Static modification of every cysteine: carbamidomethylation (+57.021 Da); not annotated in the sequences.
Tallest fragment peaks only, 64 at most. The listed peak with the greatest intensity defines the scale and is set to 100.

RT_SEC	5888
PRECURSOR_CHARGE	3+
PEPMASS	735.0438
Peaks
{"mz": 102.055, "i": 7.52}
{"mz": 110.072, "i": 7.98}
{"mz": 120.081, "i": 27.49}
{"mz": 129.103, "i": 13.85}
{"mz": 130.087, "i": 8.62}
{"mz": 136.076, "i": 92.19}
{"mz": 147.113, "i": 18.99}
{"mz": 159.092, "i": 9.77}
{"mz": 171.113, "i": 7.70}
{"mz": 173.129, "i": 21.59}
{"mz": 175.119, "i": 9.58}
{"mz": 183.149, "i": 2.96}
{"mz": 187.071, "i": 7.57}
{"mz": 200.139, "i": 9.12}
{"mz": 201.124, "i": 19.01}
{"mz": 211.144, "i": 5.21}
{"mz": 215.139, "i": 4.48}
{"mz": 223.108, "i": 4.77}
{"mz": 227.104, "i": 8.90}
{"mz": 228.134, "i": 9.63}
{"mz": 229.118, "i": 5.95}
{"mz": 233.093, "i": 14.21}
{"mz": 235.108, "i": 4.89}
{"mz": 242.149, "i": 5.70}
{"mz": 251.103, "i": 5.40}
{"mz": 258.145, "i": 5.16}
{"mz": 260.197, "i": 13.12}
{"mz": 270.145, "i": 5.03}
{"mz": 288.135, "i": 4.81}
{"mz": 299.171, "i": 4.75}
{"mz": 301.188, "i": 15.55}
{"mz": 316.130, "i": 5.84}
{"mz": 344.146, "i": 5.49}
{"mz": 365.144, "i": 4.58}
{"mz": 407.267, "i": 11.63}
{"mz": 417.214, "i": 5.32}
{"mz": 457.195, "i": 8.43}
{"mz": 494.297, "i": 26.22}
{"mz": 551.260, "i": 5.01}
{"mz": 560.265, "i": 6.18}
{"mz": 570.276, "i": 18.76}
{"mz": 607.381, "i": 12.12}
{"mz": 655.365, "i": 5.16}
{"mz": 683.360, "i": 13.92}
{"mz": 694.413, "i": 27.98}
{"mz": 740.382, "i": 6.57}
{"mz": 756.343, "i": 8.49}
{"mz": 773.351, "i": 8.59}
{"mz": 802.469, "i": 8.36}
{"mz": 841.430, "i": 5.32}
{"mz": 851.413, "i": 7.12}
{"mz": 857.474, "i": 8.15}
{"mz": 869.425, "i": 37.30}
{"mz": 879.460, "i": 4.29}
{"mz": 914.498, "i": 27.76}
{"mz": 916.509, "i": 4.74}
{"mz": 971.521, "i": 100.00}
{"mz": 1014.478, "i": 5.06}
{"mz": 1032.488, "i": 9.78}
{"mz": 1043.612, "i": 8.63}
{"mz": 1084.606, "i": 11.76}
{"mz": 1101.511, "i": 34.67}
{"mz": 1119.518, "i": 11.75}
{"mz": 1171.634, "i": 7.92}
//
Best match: LPETELGEYSLGGYSISFLK (0.98)
Molecular formula: C102H155N21O33 | Monoisotopic mass: 2202.1096 Da | Precursor mass error: -0.0 ppm | Share of listed intensity explained: 82% | Protein's organism: Homo sapiens | Measured neutral mass: 2202.110 Da
Marked peaks:
147.11	y1
260.20	y2
407.27	y3
494.30	y4
607.38	y5
694.41	y6
857.47	y7
914.50	y8
971.52	y9
1084.61	y10
1171.63	y11
211.14	b2
570.28	b5
683.36	b6
740.38	b7
869.43	b8
1032.49	b9
1119.52	b10
129.10	y1-H2O
130.09	y1-NH3
851.41	b8-H2O
1014.48	b9-H2O
1101.51	b10-H2O
183.15	a2
655.37	a6
841.43	a8
171.11	LG internal
173.13	SL-CO internal
187.07	GE internal
201.12	SL internal
223.11	YS-CO internal
227.10	PE internal
228.13	LGG internal
233.09	YS-H2O internal
235.11	SF internal
251.10	YS internal
258.15	SLG internal
365.14	GGYS internal
457.20	PETE internal
102.06	imm E
120.08	imm F
136.08	imm Y

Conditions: organism=Homo sapiens. Sample details: material: kidney tissue; method: LC-MS/MS, Q Exactive HF. Enzymatic digestion was performed using trypsin. The experiment used HCD for fragmentation.